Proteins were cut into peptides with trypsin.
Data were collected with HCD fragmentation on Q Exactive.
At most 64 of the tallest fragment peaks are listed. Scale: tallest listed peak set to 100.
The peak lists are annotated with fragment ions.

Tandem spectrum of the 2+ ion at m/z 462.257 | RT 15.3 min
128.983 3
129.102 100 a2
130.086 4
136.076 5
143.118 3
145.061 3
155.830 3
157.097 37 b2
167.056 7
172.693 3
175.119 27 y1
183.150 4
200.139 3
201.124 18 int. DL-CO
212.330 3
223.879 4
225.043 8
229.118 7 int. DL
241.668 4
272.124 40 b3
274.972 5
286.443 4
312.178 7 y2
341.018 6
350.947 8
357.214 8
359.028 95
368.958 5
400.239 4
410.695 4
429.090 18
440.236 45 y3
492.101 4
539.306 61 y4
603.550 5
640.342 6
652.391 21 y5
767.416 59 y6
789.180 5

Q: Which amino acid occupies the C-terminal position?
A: Arginine, symbol R.

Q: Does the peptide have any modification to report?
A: No modifications to list.

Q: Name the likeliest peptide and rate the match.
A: {"GVDLVQHR": "99%"}